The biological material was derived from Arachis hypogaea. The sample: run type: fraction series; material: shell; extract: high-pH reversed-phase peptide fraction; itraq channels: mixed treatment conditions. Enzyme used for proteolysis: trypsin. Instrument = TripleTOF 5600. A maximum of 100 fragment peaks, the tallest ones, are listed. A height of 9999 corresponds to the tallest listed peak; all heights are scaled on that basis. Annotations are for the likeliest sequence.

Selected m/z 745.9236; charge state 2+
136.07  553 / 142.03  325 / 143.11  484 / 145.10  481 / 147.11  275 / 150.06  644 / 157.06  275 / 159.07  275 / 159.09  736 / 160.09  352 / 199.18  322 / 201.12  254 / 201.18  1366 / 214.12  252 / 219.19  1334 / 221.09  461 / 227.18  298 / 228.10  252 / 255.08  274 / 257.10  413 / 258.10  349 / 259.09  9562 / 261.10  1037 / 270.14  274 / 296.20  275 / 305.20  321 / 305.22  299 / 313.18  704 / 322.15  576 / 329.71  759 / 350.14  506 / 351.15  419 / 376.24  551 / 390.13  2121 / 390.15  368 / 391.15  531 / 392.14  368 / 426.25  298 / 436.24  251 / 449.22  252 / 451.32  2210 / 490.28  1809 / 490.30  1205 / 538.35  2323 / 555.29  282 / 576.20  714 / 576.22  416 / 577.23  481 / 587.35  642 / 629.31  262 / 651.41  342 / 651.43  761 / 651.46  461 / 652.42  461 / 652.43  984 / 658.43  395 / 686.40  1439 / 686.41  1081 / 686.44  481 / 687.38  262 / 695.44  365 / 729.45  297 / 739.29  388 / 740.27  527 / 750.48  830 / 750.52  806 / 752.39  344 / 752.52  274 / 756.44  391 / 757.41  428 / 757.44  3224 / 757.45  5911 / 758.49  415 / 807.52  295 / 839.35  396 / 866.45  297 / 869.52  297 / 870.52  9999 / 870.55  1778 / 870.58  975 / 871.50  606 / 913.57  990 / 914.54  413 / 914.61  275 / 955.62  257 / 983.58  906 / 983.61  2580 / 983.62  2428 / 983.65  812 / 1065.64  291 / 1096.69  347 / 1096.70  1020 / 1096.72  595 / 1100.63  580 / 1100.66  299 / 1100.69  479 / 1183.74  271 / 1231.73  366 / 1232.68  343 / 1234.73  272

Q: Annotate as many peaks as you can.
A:
ion	m/z
y1 +M	150.06
y2 +A	221.09
b2 +(itraq8)-AN	490.30
b3 +P	587.35
b4 +V	686.41
b5 +A	757.45
b6 +L	870.52
b7 +L	983.62
b8 +L	1096.70
b9 +S	1183.74
a5	729.45
a7	955.62

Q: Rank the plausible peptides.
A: (itraq8)-ANPVALLLSSAM (99%)